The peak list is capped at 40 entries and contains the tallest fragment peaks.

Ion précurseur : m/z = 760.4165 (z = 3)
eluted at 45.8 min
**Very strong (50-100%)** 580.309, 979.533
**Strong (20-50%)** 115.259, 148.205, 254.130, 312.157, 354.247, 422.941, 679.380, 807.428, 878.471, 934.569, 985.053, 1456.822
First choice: DTLALDKTIDTITAQVEIYR
Conf.: probable, 90%
PTMs: none
Precursor error: +9.7 ppm
Bond coverage: 5 of 19
Source protein: DNA-directed RNA polymerase subunit beta (rpoB, A0A4P6HLU9)
Observed mass: 2278.228 Da
Peak identities: 580.309 y4, 679.380 y5, 807.428 y6, 878.471 y7, 979.533 y8, 312.157 b3-H2O

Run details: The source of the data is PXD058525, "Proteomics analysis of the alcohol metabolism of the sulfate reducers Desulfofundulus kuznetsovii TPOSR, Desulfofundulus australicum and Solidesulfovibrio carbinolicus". Mid-exponential cells pelleted, sonicated, reduced (DTT), urea-denatured, acrylamide-alkylated, protein aggregation capture on magnetic beads, on-bead trypsin digestion, C8 cleanup; label-free nLC-MS/MS on Orbitrap Exploris 480. Experimental condition: material: cells; genotype: wild type; treatment: electron donor: ethanol; dose: 20 mM; medium: sulfate basal medium with cobalt and vitamin B12; time: mid-exponential phase. Proteolysis: trypsin. Acquisition details: instrument Orbitrap Exploris 480, fragmentation HCD.